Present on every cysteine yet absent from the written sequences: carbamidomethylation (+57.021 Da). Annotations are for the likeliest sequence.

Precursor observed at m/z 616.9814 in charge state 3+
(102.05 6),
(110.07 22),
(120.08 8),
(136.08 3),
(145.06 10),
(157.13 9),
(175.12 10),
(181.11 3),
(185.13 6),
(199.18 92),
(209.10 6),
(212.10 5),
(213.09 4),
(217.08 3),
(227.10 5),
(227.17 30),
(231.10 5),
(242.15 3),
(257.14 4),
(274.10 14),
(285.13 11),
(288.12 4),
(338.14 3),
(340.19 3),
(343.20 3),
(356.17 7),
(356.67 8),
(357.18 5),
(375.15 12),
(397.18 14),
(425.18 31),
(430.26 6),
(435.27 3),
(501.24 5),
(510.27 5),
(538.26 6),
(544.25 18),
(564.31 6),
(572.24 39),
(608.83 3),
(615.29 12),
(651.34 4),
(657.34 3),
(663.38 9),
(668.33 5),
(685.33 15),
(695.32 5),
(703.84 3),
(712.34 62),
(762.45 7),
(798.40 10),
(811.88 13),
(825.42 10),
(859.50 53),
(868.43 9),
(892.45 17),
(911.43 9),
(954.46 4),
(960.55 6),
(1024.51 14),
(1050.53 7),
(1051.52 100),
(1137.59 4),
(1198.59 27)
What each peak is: [(175.12, "y1 +R"), (501.24, "y3 +YY"), (615.29, "y4 +N"), (712.34, "y5 +P"), (356.67, "y5^2"), (825.42, "y6 +L"), (954.46, "y7 +E"), (1051.52, "y8 +P"), (1198.59, "y9 +F"), (668.33, "y10^2 +H"), (703.84, "y11^2 +A"), (811.88, "y13^2 +SE"), (868.43, "y14^2 +L"), (227.17, "b2 +IL"), (651.34, "b6"), (1024.51, "b9 +FPE"), (1137.59, "b10 +L"), (695.32, "y5-NH3"), (199.18, "a2"), (181.11, "int. AH-CO"), (209.10, "int. AH"), (212.10, "int. PN"), (217.08, "int. SE"), (227.10, "int. PE"), (257.14, "int. HF-CO"), (285.13, "int. HF"), (288.12, "int. SEA"), (338.14, "int. EAH"), (340.19, "int. PEL"), (356.17, "int. AHF"), (425.18, "int. SEAH"), (102.05, "imm. E"), (110.07, "imm. H"), (120.08, "imm. F"), (136.08, "imm. Y")]
Peptide: ILSEAHFPELPNYYR (high, 99%)
Molecular formula: C87H125N21O24
Calculated mass: 1847.9206 Da
Bond coverage: 12 of 14
Neutral mass: 1847.922 Da

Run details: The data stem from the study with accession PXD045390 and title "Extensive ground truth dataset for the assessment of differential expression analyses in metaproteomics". Digestion enzyme: trypsin. The instrument in this experiment was Orbitrap Exploris 480; ions were fragmented by HCD.